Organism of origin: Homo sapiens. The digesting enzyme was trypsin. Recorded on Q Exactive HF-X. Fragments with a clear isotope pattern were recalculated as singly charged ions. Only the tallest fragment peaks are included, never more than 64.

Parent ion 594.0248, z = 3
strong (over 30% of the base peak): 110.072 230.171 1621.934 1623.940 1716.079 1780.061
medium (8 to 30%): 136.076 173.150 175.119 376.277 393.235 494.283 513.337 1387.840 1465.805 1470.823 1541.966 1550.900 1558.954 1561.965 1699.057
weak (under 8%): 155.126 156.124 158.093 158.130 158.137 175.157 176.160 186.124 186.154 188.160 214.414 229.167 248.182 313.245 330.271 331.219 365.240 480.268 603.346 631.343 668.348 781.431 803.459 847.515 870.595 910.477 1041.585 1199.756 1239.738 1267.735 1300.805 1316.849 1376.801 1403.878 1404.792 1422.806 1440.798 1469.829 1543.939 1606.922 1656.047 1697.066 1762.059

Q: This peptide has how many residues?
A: Residues: 9.

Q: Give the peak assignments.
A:
mz,ion
376.277,y1 +K(+229.16)
513.337,y2 +H
870.595,y3 +K(+229.16)
1199.756,y6 +SLE
1300.805,y7 +T
1387.840,y8 +S
393.235,b1 +(+229.16)-Y
480.268,b2 +S
668.348,b4 +TS
781.431,b5 +L
910.477,b6 +E
1267.735,b7 +K(+229.16)
1404.792,b8 +H
365.240,a1
1239.738,a7
1376.801,a8
1780.061,prec
110.072,Imm-H
136.076,Imm-Y
230.171,intact tag

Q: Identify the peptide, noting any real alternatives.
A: (+229.16)-YSTSLEK(+229.16)HK(+229.16), secure

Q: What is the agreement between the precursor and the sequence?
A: The calculated m/z comes out at 594.0239, for an error of +1.5 ppm.